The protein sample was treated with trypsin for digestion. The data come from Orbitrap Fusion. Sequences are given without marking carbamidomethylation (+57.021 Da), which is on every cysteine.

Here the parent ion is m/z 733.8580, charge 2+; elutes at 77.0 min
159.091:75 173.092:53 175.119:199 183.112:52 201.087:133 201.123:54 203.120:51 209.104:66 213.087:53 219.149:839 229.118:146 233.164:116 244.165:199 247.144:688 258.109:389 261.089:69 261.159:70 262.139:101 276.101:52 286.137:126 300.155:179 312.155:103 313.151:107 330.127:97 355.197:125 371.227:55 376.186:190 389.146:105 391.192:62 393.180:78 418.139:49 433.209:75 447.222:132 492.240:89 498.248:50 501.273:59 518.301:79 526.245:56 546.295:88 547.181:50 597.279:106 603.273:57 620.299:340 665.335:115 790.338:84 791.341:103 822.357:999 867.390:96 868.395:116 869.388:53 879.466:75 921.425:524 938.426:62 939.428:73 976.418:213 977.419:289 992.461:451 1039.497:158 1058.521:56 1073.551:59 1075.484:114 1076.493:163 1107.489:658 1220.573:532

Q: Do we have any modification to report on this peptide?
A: Modifications to report: none.

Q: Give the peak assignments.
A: y7 (822.357); a2 (219.149); b2 (247.144); y10 (1107.489); y11 (1220.573); y8 (921.425); y9 (992.461); y5 (620.299); y1 (175.119); internal FLD (376.186); internal LDA (300.155); internal LD (229.118); internal FLDA (447.222); internal DAV (286.137); internal FL-CO (233.164); y4 (492.240); b5 (546.295); internal FL (261.159); y3 (391.192); y5-NH3 (603.273); b10-H2O (1058.521); internal LD-CO (201.123)

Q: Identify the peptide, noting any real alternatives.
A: VFLDAVSDQTSER
Confidence in the match: 99%
Likely also present: GAEMVWCQEEPK/2 at m/z 732.32, with y2 (244.165); b3 (258.109); b4 (389.146); y6 (790.338); y7 (976.418); y8 (1075.484)